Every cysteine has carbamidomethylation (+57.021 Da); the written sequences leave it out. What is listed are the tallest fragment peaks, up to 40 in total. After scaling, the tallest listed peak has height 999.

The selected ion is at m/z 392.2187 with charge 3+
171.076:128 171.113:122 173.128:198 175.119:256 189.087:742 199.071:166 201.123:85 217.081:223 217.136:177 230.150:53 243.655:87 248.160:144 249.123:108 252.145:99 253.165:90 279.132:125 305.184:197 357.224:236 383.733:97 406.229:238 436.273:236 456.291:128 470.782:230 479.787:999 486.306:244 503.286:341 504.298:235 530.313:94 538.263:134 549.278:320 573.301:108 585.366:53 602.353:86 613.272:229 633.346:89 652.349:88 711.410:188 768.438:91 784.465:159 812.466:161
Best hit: DTSLRVPTGTK
Assignment confidence: almost certain
Close rivals: -
Modified residues: none; Calculated mass: 1173.6354 Da; Mass error: -0.9 ppm; Intensity explained: 59%; Backbone bonds with an ion: 8 of 10; Protein: DNA-directed RNA polymerase subunit beta (rpoB, Q51561); Position in protein: 920-930; Organism: Pseudomonas aeruginosa; Residues whose order the peaks leave open: L4-R5, T10-K11
Marked peaks: y2 248.16; y3 305.18; y4 406.23; y5 503.29; y5++ 252.15; y6 602.35; y8++ 436.27; y9++ 479.79; y10++ 530.31; b2 217.08; b5 573.30; y2-H2O 230.15; y9-H2O++ 470.78; b2-H2O 199.07; a2 189.09; int SL-CO 173.13; int SL 201.12; int SLR 357.22; int SLRV 456.29

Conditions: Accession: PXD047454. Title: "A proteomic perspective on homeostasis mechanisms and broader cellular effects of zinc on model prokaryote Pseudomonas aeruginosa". In terms of species, the sample is from Pseudomonas aeruginosa PAO1. The sample: material: cells; medium: M9 minimal medium; time: 16 h (mid-log phase). Enzyme used for proteolysis: trypsin. Acquired on Q Exactive.